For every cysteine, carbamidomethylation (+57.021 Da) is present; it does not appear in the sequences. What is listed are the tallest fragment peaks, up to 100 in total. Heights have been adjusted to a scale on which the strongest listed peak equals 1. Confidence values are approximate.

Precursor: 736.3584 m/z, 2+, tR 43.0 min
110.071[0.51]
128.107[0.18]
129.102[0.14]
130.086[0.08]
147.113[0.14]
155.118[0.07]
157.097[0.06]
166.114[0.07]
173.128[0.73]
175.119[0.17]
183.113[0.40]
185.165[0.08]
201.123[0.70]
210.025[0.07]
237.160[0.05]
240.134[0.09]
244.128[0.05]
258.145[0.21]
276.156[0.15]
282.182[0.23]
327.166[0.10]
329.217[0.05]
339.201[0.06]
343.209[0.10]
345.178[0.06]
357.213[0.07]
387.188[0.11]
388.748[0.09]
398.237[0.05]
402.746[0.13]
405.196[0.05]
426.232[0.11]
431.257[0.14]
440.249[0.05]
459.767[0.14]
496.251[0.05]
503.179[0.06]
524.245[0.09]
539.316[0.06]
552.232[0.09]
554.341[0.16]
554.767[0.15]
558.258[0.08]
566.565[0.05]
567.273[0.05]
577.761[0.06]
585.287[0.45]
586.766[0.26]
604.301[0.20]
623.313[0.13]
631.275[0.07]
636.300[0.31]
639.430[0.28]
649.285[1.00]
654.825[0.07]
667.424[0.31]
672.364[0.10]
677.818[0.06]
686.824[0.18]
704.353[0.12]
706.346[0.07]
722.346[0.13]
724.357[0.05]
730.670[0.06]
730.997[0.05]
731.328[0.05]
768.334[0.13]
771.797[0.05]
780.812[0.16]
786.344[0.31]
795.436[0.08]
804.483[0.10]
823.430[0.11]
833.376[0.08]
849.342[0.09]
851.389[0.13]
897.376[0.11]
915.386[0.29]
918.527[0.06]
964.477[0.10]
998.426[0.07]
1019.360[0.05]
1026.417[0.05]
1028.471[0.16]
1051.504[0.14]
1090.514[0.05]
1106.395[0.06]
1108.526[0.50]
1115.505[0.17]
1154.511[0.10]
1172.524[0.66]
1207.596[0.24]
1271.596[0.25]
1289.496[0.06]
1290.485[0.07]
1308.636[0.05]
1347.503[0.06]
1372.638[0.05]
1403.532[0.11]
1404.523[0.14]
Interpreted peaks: y1 at 147.113; y2 at 276.156; y3 at 405.196; y4 at 552.232; y5 at 649.285; y6 at 786.344; y7 at 915.386; y8 at 1028.471; y9 at 1115.505; y9^2 at 558.258; y10 at 1172.524; y10^2 at 586.766; y11 at 1271.596; y11^2 at 636.300; y12 at 1372.638; y12^2 at 686.824; b2 at 201.123; b4 at 357.213; b8 at 823.430; y1-H2O at 129.102; y1-NH3 at 130.086; y2-H2O at 258.145; y3-H2O at 387.188; y5-CH4SO at 585.287; y5-H2O at 631.275; y6-CH4SO at 722.346; y6-H2O at 768.334; y7-CH4SO at 851.389; y7-H2O at 897.376; y8-CH4SO at 964.477; y9-CH4SO at 1051.504; y10-CH4SO at 1108.526; y10-H2O at 1154.511; y10-CH4SO^2 at 554.767; y10-H2O^2 at 577.761; y11-CH4SO at 1207.596; y11-CH4SO^2 at 604.301; y12-CH4SO at 1308.636; y12-CH4SO^2 at 654.825; y12-H2O^2 at 677.818; b2-H2O at 183.113; b3-H2O at 282.182; b4-H2O at 339.201; b5-H2O at 426.232; b6-H2O at 539.316; a2 at 173.128; a4 at 329.217; a8 at 795.436; int. VG at 157.097; int. VGS at 244.128; int. TVGS at 345.178; int. PM(ox)EE at 503.179; imm H at 110.071
Rank 1: VTVGSIEHPM(ox)EEK (confident, 99%)
Theoretical neutral mass: 1470.7024 Da
Precursor error: -0.1 ppm
Backbone bonds with an ion: 12 of 12
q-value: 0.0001
Precursor neutral mass: 1470.702 Da
Order not fixed by the main ion series: none

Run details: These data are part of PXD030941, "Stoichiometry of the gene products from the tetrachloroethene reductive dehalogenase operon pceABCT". Sample organism: Dehalobacter restrictus. Protein digestion was performed with trypsin. Fragmentation: HCD; instrument: Orbitrap Exploris 480.